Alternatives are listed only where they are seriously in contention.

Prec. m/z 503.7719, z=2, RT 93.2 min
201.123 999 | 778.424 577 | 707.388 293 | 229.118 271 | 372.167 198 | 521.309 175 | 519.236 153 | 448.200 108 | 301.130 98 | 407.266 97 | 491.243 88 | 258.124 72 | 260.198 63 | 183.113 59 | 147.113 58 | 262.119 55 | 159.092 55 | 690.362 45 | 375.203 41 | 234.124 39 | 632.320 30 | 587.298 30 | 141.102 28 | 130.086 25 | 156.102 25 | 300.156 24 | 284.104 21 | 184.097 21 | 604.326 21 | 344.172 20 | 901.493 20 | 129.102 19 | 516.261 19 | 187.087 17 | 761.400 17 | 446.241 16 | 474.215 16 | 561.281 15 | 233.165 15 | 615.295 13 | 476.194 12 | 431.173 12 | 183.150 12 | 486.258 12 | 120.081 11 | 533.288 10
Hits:
  DLAWNFIK (confident)
PTMs: none; Monoisotopic mass: 1005.5284 Da; Error: +0.9 ppm; Share of listed intensity explained: 87%; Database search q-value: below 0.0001
Peaks accounted for: a2 (201.123), y6 (778.424), y5 (707.388), b2 (229.118), internal-AWN (372.167), y4 (521.309), internal-AWNF (519.236), internal-WNF (448.200), internal-WN (301.130), y3 (407.266), internal-AW (258.124), y2 (260.198), y1 (147.113), internal-NF (262.119), W immonium (159.092), y5-17 (690.362), internal-NFI (375.203), internal-NF-28 (234.124), y1-17 (130.086), b3 (300.156), y1-18 (129.102), y6-17 (761.400), internal-WNFI (561.281), F immonium (120.081)

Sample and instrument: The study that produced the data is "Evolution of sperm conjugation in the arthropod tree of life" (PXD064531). Conditions of this sample: organism: Cuerna striata; material: spermatostyles (pooled from several males); extract: SDS-PAGE gel slice, in-gel tryptic digest; fraction: gel slice 2. Protein digestion was performed with trypsin. Instrument = Orbitrap Fusion Lumos.